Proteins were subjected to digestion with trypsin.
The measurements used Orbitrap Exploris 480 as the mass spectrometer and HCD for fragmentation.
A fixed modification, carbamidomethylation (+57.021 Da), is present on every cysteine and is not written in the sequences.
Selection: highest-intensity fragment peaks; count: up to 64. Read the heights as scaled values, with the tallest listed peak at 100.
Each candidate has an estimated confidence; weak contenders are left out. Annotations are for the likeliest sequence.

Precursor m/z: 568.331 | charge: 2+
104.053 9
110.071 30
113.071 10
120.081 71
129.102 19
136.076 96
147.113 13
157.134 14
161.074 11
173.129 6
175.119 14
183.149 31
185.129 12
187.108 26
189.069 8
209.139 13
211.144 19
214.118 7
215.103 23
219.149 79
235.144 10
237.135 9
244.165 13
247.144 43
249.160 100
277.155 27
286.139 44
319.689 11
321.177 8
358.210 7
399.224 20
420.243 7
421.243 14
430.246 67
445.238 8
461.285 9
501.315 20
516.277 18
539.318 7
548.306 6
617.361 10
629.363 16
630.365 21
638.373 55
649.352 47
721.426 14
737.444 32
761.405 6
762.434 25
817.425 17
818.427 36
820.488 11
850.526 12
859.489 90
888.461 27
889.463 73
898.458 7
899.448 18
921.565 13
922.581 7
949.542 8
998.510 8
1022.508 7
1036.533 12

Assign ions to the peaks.
y1 +R = 175.119 | y5 = 501.315 | y6 +H = 638.373 | y6^2 = 319.689 | y7 +V = 737.444 | y8 +L = 850.526 | y9 +A = 921.565 | y9^2 = 461.285 | b2 +DV = 215.103 | b3 +A = 286.139 | b4 +L = 399.224 | a2 = 187.108 | immonium H = 110.071

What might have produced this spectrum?
DVALVHAAIAR
Probability correct: 99%
Probably mixed in: LYPLTQVSSK (2+), giving y1 = 147.113 | b2 = 277.155 | y3 = 321.177 | y4 = 420.243 | y5 = 548.306 | y6 = 649.352 | y7 = 762.434 | y8 = 859.489